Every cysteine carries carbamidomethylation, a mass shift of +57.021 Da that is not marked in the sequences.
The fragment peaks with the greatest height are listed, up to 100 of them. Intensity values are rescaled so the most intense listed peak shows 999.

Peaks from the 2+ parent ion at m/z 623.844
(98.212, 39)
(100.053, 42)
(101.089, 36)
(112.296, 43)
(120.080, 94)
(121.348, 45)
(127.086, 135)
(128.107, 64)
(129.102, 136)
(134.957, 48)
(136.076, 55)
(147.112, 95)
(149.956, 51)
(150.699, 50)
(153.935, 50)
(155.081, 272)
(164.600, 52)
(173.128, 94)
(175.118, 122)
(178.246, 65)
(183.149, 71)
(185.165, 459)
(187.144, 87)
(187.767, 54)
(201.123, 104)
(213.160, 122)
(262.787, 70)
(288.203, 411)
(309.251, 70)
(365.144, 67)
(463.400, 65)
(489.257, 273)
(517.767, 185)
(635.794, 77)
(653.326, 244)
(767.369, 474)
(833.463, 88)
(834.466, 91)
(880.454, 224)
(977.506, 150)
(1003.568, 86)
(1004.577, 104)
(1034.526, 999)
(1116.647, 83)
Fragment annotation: 127.086 = internal GP-28 | 136.076 = imm. Y | 155.081 = internal GP | 175.118 = y1 | 185.165 = a2 | 213.160 = b2 | 288.203 = y2 | 365.144 = internal NSY | 489.257 = y8^2 | 517.767 = y9^2 | 653.326 = y5 | 767.369 = y6 | 880.454 = y7 | 977.506 = y8 | 1034.526 = y9
Ranked matches:
#1 IVGPLNSYDLR | high, 99%
Mods: none; Formula: C56H91N15O17; Theoretical neutral mass: 1245.6717 Da; Share of listed intensity explained: 67%; Bond coverage: 7 of 10; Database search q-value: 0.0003; Precursor neutral mass: 1245.673 Da

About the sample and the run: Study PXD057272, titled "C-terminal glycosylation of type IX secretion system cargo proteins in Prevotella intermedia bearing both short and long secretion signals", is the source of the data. The specimen is from Prevotella intermedia ATCC 25611 = DSM 20706. The sample: strain: ATCC 25611; medium: brain-heart infusion and tryptic soy broth with hemin, vitamin K and cysteine; time: 24 h growth. Digested with trypsin. The instrument was Orbitrap Fusion Lumos.